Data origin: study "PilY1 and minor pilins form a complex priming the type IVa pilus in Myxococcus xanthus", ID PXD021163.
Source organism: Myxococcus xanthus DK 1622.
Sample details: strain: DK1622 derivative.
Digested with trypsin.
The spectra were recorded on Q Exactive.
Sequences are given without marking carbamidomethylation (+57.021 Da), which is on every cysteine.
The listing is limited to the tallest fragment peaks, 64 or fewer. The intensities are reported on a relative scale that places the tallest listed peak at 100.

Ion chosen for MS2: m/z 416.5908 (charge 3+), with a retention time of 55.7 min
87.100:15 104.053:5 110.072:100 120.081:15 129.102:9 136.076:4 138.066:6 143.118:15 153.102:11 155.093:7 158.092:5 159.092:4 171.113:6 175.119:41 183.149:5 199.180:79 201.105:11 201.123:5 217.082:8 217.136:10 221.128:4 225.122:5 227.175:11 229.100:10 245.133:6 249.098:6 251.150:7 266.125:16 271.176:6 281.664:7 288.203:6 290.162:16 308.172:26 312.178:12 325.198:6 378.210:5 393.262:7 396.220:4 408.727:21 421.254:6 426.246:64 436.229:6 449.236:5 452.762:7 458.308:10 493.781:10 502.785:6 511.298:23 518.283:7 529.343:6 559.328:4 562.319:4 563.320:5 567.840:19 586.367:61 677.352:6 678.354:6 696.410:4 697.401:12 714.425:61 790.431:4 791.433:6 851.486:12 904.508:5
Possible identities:
1. LLGLHQGAGLLR: high, 99%
Chemical formula: C56H98N18O14
Theoretical neutral mass: 1246.7510 Da
Precursor error: -0.3 ppm
Matched intensity: 67%
Cleavages seen: 9 of 11
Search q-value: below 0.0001
Peak annotations:
175.119,y1
288.203,y2
458.308,y4
529.343,y5
586.367,y6
714.425,y7
851.486,y8
426.246,y8^2+
511.298,y10^2+
567.840,y11^2+
227.175,b2
158.092,y1-NH3
271.176,y2-NH3
697.401,y7-NH3
502.785,y10-NH3^2+
559.328,y11-NH3^2+
199.180,a2
143.118,int LG-CO
171.113,int LG
251.150,int LH
266.125,int HQ
308.172,int GLH
421.254,int LGLH
436.229,int GLHQ
110.072,Imm-H
Looks chimeric with: LPMLLDLHHR/3 at m/z 415.57, with y2 312.178, y3 449.236, y4 562.319, y5 677.352, y6 790.431